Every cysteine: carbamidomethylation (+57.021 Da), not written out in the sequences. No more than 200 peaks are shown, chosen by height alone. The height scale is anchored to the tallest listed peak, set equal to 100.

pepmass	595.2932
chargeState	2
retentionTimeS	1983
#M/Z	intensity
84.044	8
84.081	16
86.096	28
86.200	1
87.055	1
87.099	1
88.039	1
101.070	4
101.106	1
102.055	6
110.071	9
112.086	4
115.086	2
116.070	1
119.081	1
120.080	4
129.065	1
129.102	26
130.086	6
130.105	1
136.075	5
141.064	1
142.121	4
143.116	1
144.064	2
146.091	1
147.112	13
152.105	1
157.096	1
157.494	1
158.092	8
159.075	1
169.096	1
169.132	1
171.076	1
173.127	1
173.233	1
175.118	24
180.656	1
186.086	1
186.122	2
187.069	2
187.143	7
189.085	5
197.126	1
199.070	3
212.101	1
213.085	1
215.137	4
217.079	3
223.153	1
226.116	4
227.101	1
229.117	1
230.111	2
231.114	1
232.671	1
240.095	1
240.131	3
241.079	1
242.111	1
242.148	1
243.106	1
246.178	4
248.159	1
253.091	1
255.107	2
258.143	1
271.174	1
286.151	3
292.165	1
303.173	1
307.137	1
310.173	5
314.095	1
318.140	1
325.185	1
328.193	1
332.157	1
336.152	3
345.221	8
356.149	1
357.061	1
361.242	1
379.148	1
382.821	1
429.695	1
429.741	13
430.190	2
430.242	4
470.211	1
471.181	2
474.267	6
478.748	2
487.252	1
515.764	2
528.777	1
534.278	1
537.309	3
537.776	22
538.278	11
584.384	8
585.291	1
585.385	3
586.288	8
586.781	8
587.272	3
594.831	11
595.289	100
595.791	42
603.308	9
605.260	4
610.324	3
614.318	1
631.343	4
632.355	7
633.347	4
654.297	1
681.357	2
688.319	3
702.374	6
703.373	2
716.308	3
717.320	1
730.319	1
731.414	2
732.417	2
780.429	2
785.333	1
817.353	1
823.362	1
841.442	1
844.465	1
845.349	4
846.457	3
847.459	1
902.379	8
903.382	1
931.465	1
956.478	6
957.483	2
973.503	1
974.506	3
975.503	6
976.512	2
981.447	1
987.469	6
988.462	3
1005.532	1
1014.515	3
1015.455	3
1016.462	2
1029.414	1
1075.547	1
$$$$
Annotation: 175.118: y1 +R, 345.221: y3 +GI, 474.267: y4 +E, 603.308: y5 +E, 702.374: y6 +V, 429.741: y7^2 +R, 973.503: y8 +D, 487.252: y8^2, 537.776: y9^2 +T, 217.079: b2 +DT, 587.272: b5 +DRV, 716.308: b6 +E, 845.349: b7 +E, 902.379: b8 +G, 1015.455: b9 +I, 158.092: y1-17, 271.174: y2-17, 328.193: y3-17, 585.291: y5-18, 841.442: y7-17, 956.478: y8-17, 478.748: y8-17^2, 528.777: y9-18^2, 199.070: b2-18, 314.095: b3-18, 471.181: b4-17, 88.039: a1, 189.085: a2, 688.319: a6, 987.469: a9, 586.288: precursor-18^2, 586.781: precursor-17^2, 595.289: precursor^2, 159.075: internal EG-28, 187.069: internal EG, 229.117: internal VE, 84.044: E-18 immonium, 86.096: L/I immonium, 102.055: E immonium, 112.086: R-17 immonium, 87.099: L/I immonium isotope, 430.242: y7^2 isotope, 538.278: y9^2 isotope, 595.791: precursor^2 isotope, 703.373: y6 isotope, 903.382: b8 isotope, 957.483: y8-17 isotope, 1016.462: b9 isotope
Call: DTDRVEEGIR (0.99)
Formula: C47H80N16O20 | Mass error: -1.4 ppm | Intensity explained: 59% | Bonds covered: 9 of 9 | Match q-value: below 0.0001 | Protein match: Vinculin (MEDL_36897, A0A8S3SQS6) | Protein's organism: Mytilus edulis | Neutral mass: 1188.572 Da | Residues the ladder does not order: none

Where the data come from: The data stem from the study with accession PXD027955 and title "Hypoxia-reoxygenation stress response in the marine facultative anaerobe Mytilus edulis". In terms of species, the sample is from Mytilus edulis. Recorded for this sample: material: digestive gland mitochondria; extract: phosphoprotein enrichment; treatment: hypoxia-reoxygenation (10 min anoxia, 15 min reoxygenation). Protease for the digest: trypsin. The instrument was Q Exactive.